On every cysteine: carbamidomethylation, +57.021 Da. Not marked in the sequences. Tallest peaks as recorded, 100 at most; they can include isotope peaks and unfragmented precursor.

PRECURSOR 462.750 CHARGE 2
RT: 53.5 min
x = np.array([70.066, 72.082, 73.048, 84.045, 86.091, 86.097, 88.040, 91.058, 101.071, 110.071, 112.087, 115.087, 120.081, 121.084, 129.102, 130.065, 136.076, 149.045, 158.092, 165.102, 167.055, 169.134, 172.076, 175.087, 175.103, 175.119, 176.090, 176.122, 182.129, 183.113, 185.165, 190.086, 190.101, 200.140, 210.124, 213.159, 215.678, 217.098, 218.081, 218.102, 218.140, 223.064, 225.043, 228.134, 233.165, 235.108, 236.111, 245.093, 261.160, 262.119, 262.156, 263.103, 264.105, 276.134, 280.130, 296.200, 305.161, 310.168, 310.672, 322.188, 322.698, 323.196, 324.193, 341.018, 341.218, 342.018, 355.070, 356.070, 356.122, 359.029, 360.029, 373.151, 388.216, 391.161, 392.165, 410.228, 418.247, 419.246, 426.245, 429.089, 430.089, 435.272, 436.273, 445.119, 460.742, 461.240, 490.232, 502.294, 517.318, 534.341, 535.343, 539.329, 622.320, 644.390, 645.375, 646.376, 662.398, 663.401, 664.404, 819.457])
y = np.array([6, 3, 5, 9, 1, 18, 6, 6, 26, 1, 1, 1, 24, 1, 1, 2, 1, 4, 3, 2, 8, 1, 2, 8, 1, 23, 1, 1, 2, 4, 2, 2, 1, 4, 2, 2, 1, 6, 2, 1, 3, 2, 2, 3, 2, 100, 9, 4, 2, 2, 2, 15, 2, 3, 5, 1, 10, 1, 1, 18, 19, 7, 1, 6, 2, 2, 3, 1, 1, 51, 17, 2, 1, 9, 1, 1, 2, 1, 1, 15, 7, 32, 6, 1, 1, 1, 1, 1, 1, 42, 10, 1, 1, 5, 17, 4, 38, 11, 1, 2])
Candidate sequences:
  DFQVIFR, probability 0.99
Modified residues: none
Theoretical neutral mass: 923.4865 Da
Explained intensity: 67%
Backbone bonds with an ion: 5 of 6
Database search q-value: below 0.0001
Measured neutral mass: 923.485 Da
Assigned peaks:
* 175.12 = y1
* 322.19 = y2
* 435.27 = y3
* 534.34 = y4
* 662.40 = y5
* 263.10 = b2
* 391.16 = b3
* 490.23 = b4
* 158.09 = y1-17
* 305.16 = y2-17
* 418.25 = y3-17
* 517.32 = y4-17
* 645.38 = y5-17
* 245.09 = b2-18
* 373.15 = b3-18
* 88.04 = a1
* 235.11 = a2
* 185.17 = int. VI-28
* 200.14 = int. QV-28
* 213.16 = int. VI
* 228.13 = int. QV
* 233.17 = int. IF-28
* 261.16 = int. IF
* 276.13 = int. FQ
* 341.22 = int. QVI
* 72.08 = imm(V)
* 84.05 = imm(Q-17)
* 86.10 = imm(L/I)
* 101.07 = imm(Q)
* 112.09 = imm(R-17)
* 120.08 = imm(F)
* 121.08 = imm(F) iso1
* 176.12 = y1 iso1
* 236.11 = a2 iso1
* 264.11 = b2 iso1
* 392.17 = b3 iso1
* 419.25 = y3-17 iso1
* 436.27 = y3 iso1
* 535.34 = y4 iso1
* 646.38 = y5-17 iso1
* 663.40 = y5 iso1
* 664.40 = y5 iso2

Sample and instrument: Species: Frankia alni ACN14a. Recorded for this sample: strain: ACN14a. The digesting enzyme was trypsin. Instrument: Q Exactive.